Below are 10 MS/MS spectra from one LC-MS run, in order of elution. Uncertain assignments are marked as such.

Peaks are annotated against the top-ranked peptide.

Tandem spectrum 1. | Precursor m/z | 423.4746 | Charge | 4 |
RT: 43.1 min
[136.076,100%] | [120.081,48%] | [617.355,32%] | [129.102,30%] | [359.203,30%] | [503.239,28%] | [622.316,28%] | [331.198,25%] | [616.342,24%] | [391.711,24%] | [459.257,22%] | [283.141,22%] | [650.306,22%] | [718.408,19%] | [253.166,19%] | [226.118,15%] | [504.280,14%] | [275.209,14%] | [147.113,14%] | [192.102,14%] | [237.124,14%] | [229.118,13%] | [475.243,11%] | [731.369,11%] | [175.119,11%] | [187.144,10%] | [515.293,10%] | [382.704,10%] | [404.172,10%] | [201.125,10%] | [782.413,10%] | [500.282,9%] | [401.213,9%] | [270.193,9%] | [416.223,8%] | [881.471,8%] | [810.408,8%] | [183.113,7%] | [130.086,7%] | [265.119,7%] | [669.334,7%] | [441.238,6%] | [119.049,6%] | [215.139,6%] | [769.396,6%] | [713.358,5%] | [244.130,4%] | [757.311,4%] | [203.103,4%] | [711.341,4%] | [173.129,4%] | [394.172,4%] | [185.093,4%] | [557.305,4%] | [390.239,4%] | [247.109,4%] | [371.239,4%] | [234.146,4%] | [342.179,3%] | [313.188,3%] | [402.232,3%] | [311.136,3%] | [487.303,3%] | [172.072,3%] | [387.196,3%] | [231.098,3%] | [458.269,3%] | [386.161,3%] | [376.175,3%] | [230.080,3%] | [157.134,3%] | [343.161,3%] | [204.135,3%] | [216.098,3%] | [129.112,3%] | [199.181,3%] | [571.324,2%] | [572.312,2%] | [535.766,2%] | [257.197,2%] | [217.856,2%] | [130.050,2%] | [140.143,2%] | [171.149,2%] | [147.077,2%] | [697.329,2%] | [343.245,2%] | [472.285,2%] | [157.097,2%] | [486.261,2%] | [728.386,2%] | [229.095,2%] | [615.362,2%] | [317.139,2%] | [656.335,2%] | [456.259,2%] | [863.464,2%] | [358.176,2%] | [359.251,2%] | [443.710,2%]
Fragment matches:
y1 147.113
y2 275.209
y3 390.239
y4 504.280
y5 617.355
y6 718.408
y7 881.471
y7 2+ 441.238
b2 270.193
b3 371.239
b4 500.282
b5 557.305
b7 711.341
b8 810.408
y1-H2O 129.102
y1-NH3 130.086
y2-H2O 257.197
y4-H2O 486.261
y4-NH3 2+ 244.130
y7-H2O 863.464
b2-NH3 253.166
a3 343.245
a4 472.285
a8 782.413
GD[-18.0106]GV internal 311.136
LND internal 343.161
RTE internal 387.196
Imm-R 129.112
Imm-Y 136.076
Peptide: LRTEGD[-18.0106]GVYTLNDKK, 85%
Chemical formula: C73H119N21O25
Theoretical neutral mass: 1689.8686 Da
Backbone bonds with an ion: 12 of 14
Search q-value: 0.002
Measured neutral mass: 1689.869 Da

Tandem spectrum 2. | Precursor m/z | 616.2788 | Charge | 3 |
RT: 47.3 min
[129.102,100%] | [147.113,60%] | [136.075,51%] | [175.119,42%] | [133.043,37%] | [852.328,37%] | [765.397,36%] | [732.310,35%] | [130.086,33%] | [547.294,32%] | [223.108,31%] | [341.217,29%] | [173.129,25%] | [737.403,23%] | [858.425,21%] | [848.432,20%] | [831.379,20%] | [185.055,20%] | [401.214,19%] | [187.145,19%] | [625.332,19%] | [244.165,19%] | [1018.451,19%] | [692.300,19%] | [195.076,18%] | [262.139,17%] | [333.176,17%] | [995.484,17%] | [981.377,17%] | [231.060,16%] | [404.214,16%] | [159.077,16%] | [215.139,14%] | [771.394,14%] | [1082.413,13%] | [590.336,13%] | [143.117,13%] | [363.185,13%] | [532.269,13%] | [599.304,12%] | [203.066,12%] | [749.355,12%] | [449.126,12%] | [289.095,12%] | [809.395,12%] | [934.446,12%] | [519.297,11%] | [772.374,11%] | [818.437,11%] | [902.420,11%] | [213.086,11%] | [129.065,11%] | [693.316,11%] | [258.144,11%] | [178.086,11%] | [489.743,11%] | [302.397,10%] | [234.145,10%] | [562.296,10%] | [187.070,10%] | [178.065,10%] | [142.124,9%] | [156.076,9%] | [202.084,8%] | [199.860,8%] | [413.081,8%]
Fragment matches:
y1 147.113
y2 262.139
y3 333.176
y4 404.214
y5 532.269
y6 692.300
y7 852.328
y8 981.377
b4 519.297
b5 590.336
b6 737.403
b8 995.484
y1-H2O 129.102
y1-NH3 130.086
b7-H2O 848.432
b8-NH3 2+ 489.743
C[+57.0215]C[+57.0215]Q internal 449.126
Imm-C(cam) 133.043
Imm-Y 136.075
Peptide: RYKAAFT[+27.9949]EC[+57.0215]C[+57.0215]QAADK, 40%; RYK[+27.9949]AAFTEC[+57.0215]C[+57.0215]QAADK, 35%
Measured neutral mass: 1845.815 Da

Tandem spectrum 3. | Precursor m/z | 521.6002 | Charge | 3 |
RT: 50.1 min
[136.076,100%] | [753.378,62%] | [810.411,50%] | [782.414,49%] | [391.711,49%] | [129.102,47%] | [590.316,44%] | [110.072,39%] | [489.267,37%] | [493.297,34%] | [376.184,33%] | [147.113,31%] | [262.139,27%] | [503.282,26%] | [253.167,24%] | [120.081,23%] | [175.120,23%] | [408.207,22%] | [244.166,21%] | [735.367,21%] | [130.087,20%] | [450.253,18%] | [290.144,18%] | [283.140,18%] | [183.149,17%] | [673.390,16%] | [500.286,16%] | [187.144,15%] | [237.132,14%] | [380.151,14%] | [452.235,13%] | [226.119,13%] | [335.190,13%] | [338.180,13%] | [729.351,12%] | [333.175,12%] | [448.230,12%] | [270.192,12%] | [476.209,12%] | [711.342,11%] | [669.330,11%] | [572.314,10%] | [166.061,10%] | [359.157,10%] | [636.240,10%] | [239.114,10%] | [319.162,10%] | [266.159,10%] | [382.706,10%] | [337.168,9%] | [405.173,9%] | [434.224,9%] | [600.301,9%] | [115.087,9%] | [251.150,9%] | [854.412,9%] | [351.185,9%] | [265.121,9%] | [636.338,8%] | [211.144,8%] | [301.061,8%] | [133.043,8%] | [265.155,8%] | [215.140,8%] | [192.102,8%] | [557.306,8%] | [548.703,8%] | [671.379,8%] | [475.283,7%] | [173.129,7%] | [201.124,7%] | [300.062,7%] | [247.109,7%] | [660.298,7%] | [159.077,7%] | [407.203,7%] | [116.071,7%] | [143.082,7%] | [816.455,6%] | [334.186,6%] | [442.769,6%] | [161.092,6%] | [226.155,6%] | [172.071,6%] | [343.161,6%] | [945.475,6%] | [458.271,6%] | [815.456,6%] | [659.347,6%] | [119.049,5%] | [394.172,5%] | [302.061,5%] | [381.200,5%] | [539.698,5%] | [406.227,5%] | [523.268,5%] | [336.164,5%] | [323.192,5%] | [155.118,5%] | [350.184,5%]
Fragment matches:
y1 147.113
y2 262.139
y3 376.184
y4 489.267
y5 590.316
y6 753.378
b2 270.192
b4 500.286
b5 557.306
b7 711.342
b8 810.411
y1-H2O 129.102
y1-NH3 130.087
y3-NH3 359.157
y6-H2O 735.367
b2-NH3 253.167
a8 782.414
LND internal 343.161
Imm-Y 136.076
Peptide: LRTEGD[-18.0106]GVYTLNDK, 75%
Measured neutral mass: 1561.779 Da

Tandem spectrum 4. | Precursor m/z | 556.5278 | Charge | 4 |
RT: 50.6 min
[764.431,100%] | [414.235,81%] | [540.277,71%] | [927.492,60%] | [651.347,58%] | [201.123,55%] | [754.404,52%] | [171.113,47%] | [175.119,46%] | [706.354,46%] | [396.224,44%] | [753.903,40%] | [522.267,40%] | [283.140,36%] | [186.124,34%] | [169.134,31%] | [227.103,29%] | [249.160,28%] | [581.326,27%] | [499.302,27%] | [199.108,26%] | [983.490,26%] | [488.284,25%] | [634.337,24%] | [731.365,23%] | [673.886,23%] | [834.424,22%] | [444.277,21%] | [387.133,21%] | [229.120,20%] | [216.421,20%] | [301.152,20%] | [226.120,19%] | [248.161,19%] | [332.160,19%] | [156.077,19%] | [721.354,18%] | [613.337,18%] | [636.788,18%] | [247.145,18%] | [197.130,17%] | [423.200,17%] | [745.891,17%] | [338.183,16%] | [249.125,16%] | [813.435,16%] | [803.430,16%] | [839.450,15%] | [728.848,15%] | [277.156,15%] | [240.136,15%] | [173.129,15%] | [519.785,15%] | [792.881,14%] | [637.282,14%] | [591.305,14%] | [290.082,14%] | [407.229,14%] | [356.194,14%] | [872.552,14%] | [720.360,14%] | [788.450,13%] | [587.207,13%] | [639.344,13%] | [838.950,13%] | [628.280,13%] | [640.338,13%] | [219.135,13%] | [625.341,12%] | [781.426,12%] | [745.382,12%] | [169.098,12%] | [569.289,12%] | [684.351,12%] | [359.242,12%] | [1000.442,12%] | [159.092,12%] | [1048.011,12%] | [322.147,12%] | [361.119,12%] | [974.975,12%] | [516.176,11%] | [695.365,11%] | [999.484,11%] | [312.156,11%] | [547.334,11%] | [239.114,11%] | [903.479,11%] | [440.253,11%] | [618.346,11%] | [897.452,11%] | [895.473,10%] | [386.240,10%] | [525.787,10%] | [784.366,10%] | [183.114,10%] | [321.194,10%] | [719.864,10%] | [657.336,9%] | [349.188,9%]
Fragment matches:
y2 219.135
y3 356.194
y5 540.277
y6 639.344
y17 2+ 999.484
y18 2+ 1048.011
b4 440.253
b5 569.289
b10 2+ 636.788
b12 2+ 728.848
b13 2+ 792.881
y2-H2O 201.123
y3-H2O 338.183
y5-H2O 522.267
b10-NH3 2+ 628.280
b13-NH3 2+ 784.366
Peptide: KPVDEYKDC[+57.0215]HLAQVPSHTV, 99%
Chemical formula: C97H151N27O31S
Theoretical neutral mass: 2222.0790 Da
Backbone bonds with an ion: 10 of 18
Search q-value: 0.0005
Protein: Serotransferrin (TF, P02787)
Species: Homo sapiens
Measured neutral mass: 2222.082 Da

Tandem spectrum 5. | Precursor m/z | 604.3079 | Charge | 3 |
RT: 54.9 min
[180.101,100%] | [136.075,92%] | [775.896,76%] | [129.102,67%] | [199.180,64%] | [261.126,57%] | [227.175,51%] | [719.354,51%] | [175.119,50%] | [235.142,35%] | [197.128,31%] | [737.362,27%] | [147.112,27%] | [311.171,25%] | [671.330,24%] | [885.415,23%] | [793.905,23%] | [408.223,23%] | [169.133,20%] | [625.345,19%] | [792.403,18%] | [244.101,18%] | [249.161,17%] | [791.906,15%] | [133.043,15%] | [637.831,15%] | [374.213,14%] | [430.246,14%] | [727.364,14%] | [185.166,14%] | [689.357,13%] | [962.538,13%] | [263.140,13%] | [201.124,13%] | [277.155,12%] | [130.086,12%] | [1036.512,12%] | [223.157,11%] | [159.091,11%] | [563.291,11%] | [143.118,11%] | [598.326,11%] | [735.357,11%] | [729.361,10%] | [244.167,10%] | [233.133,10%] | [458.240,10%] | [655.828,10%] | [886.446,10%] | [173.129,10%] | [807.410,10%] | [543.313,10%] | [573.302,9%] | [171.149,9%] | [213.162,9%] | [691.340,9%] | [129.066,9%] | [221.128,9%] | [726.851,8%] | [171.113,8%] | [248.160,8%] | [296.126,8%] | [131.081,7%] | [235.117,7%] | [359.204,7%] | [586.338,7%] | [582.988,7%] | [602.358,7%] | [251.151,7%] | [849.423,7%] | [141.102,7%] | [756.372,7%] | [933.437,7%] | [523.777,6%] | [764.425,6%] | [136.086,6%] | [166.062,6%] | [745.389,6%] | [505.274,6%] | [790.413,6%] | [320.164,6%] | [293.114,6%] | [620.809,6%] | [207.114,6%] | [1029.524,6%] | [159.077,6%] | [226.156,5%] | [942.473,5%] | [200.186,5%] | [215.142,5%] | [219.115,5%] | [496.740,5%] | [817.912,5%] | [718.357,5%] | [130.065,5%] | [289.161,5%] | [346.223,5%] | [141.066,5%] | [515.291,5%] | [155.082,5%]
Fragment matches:
y1 175.119
y11 2+ 573.302
y12 2+ 637.831
y13 2+ 719.354
y14 2+ 775.896
y15 2+ 849.423
b2 261.126
b3 374.213
y4-H2O 458.240
b2-CH4SO 197.128
a2 233.133
Imm-Y 136.075
Peptide: LM[+15.9949]IYEGSKRPSGVSN[+0.9840]R, 80%
Measured neutral mass: 1809.902 Da

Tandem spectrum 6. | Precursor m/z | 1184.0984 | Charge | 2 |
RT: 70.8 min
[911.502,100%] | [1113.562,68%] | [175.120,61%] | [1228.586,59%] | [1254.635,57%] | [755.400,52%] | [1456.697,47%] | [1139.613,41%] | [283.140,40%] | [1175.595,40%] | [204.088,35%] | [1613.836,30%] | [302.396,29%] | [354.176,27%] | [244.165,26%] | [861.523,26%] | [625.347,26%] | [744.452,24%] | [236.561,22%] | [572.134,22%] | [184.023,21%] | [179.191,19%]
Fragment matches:
y1 175.120
y7 755.400
y8 911.502
y10 1113.562
y11 1228.586
b3 283.140
b4 354.176
b9 861.523
b11 1139.613
b12 1254.635
b14 1456.697
b8-H2O 744.452
precursor-NH3 2+ 1175.595
Peptide: PGQAPVLVVYDDSDRPSGIPER, 90%
Chemical formula: C103H163N29O35
Theoretical neutral mass: 2366.1866 Da
Backbone bonds with an ion: 8 of 21
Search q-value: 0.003
Protein: Immunoglobulin lambda variable 3-21 (IGLV3-21, P80748)
Species: Homo sapiens
Measured neutral mass: 2366.182 Da

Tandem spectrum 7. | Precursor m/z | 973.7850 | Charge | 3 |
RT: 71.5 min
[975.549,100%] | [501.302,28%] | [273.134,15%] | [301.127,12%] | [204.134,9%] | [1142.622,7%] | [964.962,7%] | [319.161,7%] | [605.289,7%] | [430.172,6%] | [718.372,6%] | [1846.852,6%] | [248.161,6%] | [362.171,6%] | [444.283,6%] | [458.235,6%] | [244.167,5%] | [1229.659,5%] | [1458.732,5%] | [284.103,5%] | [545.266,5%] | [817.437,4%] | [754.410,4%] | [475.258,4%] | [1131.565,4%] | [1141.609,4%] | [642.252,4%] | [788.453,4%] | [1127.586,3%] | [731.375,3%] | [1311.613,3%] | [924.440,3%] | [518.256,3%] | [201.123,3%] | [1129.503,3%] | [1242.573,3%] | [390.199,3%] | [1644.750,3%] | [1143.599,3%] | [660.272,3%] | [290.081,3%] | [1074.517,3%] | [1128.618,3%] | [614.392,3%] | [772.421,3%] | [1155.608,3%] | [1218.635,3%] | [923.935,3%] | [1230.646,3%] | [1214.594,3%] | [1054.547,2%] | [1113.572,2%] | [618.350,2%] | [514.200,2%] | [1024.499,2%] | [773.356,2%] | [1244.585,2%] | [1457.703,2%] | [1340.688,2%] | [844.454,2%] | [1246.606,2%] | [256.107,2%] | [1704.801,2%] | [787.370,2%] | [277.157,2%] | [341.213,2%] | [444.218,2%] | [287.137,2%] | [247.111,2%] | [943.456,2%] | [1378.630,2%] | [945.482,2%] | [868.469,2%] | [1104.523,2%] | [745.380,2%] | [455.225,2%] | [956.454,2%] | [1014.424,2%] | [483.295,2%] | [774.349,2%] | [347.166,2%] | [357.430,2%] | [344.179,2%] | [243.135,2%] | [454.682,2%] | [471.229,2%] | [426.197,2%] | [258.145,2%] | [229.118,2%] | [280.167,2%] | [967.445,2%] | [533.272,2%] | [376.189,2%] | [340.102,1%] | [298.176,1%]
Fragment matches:
y2 204.134
y3 319.161
y4 390.199
y6 518.256
y7 605.289
y8 718.372
y9 817.437
y19 1846.852
y19 2+ 923.935
b2 301.127
b3 430.172
b5 660.272
b6 773.356
b2-NH3 284.103
b4-NH3 514.200
b5-H2O 642.252
b27-NH3 2+ 1378.630
a2 273.134
LSG internal 258.145
SGAA internal 287.137
TEI internal 344.179
PDGGK internal 455.225
y19 2+ isotope 924.440
Peptide: NWETEITAQPDGGKTENC[+57.0215]AVLSGAAN[+0.9840]GK, 90%
Chemical formula: C121H191N35O47S
Theoretical neutral mass: 2918.3352 Da
Backbone bonds with an ion: 12 of 27
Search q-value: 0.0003
Protein: Tetranectin (CLEC3B, P05452)
Species: Homo sapiens
Measured neutral mass: 2918.333 Da

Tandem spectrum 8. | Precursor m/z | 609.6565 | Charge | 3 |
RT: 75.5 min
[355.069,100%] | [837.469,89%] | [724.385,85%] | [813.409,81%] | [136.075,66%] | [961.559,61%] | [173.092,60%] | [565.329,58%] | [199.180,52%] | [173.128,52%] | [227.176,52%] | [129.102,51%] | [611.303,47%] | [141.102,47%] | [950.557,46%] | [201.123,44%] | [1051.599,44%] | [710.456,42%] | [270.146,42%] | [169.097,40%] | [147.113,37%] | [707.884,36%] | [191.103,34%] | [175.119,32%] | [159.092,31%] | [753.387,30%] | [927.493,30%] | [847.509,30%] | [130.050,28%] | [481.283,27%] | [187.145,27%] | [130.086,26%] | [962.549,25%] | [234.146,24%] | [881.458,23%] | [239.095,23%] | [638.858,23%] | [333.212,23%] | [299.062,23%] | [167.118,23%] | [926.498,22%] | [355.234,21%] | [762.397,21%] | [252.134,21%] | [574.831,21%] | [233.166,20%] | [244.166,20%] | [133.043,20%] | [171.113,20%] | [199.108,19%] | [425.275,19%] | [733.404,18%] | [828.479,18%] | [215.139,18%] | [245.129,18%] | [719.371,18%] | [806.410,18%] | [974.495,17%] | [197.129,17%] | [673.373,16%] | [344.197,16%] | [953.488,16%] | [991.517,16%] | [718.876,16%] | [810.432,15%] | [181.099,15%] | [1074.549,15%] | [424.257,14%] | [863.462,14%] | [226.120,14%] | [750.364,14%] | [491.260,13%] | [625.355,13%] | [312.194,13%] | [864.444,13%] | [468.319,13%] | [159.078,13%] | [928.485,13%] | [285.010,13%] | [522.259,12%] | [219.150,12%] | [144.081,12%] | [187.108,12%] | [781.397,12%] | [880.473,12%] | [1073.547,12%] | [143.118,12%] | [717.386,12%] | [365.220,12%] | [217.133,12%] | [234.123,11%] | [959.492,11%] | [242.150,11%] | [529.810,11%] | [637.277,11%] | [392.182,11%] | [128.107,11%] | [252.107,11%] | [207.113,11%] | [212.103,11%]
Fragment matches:
y2 191.103
y15 2+ 864.444
b6 710.456
b7 847.509
b7 2+ 424.257
b8 961.559
b8 2+ 481.283
b9 2+ 529.810
b10 2+ 565.329
b11 2+ 638.858
b12 2+ 718.876
b13 2+ 762.397
y2-H2O 173.092
b13-H2O 2+ 753.387
b14-NH3 2+ 810.432
Imm-C(cam) 133.043
b12 2+ isotope 719.371
Peptide: VRVELLHNPAFC[+57.0215]SLAT, 99%
Chemical formula: C81H131N23O23S
Theoretical neutral mass: 1825.9509 Da
Backbone bonds with an ion: 10 of 15
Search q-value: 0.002
Protein: Complement C3 (C3, P01024)
Species: Homo sapiens
Measured neutral mass: 1825.948 Da

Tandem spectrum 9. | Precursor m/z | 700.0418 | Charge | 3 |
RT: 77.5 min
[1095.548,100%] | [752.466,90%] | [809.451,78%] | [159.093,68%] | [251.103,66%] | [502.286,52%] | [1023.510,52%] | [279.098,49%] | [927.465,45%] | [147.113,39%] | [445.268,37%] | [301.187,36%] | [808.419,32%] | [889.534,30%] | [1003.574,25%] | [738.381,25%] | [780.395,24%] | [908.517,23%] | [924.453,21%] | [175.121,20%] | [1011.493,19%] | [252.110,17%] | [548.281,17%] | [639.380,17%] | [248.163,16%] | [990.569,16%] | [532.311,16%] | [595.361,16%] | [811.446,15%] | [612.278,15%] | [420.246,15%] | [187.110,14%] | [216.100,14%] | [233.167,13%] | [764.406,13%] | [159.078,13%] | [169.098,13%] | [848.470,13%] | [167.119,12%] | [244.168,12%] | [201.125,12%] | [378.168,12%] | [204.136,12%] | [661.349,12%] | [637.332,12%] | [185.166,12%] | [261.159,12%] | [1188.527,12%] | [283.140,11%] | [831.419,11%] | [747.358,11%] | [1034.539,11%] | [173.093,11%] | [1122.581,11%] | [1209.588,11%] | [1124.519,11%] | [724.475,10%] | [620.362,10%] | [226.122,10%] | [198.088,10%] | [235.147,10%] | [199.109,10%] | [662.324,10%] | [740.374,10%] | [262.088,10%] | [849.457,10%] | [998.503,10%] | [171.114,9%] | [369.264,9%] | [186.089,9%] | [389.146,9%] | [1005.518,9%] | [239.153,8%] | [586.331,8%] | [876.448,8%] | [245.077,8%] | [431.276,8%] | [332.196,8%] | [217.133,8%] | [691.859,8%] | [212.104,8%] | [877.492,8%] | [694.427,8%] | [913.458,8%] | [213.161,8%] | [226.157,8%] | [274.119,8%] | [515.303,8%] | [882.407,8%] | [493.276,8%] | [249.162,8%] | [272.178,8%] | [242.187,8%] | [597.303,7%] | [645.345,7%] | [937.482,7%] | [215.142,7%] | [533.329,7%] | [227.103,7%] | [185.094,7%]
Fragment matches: no assignments
Peptide: no peptide assigned
Measured neutral mass: 2097.104 Da

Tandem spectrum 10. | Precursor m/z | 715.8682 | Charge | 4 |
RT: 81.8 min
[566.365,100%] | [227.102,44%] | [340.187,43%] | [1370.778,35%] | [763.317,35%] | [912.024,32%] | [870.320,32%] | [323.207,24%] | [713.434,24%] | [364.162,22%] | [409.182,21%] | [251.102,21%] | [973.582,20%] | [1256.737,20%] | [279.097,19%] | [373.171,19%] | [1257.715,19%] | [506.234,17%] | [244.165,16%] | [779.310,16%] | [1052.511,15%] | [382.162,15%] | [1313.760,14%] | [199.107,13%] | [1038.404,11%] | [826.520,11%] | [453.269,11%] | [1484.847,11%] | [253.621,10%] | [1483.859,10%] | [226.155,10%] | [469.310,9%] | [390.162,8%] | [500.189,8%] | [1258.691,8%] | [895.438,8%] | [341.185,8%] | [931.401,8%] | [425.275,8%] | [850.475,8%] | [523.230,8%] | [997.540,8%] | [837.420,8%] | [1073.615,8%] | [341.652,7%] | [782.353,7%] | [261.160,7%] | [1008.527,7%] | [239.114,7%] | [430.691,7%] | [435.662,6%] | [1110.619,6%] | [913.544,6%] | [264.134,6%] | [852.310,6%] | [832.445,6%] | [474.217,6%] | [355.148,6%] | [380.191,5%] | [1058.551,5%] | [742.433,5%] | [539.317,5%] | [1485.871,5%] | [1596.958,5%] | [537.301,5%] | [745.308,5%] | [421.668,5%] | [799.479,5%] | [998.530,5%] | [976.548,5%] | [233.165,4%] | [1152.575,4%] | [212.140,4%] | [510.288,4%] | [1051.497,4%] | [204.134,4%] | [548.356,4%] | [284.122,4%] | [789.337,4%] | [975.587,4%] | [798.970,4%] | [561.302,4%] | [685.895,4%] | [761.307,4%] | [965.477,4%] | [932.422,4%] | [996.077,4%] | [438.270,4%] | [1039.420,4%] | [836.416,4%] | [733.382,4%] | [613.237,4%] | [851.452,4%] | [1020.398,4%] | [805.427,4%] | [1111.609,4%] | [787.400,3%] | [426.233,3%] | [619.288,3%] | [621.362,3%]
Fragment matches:
y2 244.165
y4 469.310
y5 566.365
y6 713.434
y7 826.520
y8 973.582
y11 1256.737
y12 1313.760
y13 1370.778
y13 2+ 685.895
y14 1483.859
y14 2+ 742.433
y15 1596.958
y15 2+ 798.970
y17 2+ 912.024
y19 2+ 996.077
b2 239.114
b4 500.189
b5 613.237
b7 870.320
b7 2+ 435.662
b9 1038.404
y2-H2O 226.155
b7-H2O 852.310
b9-H2O 1020.398
PPK internal 323.207
PEL internal 340.187
PELL internal 453.269
PELLG internal 510.288
PC[+57.0215]PAP internal 523.230
PAPELL internal 621.362
Peptide: THTC[+57.0215]P[+15.9949]PC[+57.0215]PAPELLGGPSVFLFPPKPK, 65%; THTC[+57.0215]PP[+15.9949]C[+57.0215]PAPELLGGPSVFLFPPKPK, 10%
Measured neutral mass: 2859.444 Da

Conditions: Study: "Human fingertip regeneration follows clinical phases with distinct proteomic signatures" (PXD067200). In terms of species, the sample is from Homo sapiens. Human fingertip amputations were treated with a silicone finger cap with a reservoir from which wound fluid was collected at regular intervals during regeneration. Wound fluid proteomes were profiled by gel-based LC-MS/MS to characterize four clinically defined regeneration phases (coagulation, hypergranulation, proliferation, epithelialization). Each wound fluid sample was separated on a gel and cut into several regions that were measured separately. Experimental condition: material: wound fluid; clinical group: fingertip amputation wound; treatment: silicone finger cap. Proteins were cut into peptides with trypsin. The mass spectrometer was Q Exactive HF.